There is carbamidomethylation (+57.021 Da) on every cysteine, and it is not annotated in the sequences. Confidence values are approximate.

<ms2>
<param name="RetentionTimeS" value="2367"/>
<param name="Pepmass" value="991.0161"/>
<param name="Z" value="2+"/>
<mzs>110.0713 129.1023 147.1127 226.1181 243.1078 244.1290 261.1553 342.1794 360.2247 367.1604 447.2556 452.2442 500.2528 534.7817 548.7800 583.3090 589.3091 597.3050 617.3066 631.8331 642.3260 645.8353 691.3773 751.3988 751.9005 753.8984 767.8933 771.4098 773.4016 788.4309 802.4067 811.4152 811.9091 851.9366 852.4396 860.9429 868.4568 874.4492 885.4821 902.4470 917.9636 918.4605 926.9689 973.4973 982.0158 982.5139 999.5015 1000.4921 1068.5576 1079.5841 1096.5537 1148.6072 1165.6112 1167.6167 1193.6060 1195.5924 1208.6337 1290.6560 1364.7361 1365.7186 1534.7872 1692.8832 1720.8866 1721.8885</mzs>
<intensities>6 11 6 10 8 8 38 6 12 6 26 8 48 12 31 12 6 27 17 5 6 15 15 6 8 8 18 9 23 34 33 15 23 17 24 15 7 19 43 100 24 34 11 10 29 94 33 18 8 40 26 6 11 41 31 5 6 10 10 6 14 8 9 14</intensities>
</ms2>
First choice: [Gln->pyro-Glu]-QPTGIHREPPPPPFSVNK
Confidence: firm
Mods: cyclisation to pyroglutamate on the N-terminus
Elemental formula: C91H137N25O25
Monoisotopic mass: 1980.0217 Da
Share of listed intensity explained: 85%
Cleavages seen: 13 of 17
Explained peaks: 110.0713 H immonium, 129.1023 y1-H2O, 147.1127 y1, 244.1290 y2-NH3, 261.1553 y2, 342.1794 int(PPF), 360.2247 y3, 367.1604 b4, 447.2556 y4, 500.2528 b9^2+, 548.7800 b10^2+, 589.3091 a6, 597.3050 b11^2+, 617.3066 b6, 642.3260 int(PPFSVN), 645.8353 b12^2+, 691.3773 y6, 751.3988 y13^2+, 751.9005 y13^2+ isotope, 767.8933 b14^2+, 771.4098 y7-NH3, 773.4016 b7, 788.4309 y7, 802.4067 b15-H2O^2+, 811.4152 b15^2+, 851.9366 b16-H2O^2+, 852.4396 b16-H2O^2+ isotope, 860.9429 b16^2+, 868.4568 y8-NH3, 874.4492 a8, 885.4821 y8, 902.4470 b8, 917.9636 b17^2+, 918.4605 b17^2+ isotope, 982.0158 precursor-H2O^2+, 982.5139 precursor-NH3^2+, 999.5015 b9, 1068.5576 a10, 1079.5841 y10, 1096.5537 b10, 1165.6112 a11, 1193.6060 b11, 1208.6337 y11, 1290.6560 b12, 1364.7361 y12, 1534.7872 b14, 1692.8832 a16, 1720.8866 b16, 1721.8885 b16 isotope

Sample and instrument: organism=Homo sapiens. Method used for fragmentation: HCD.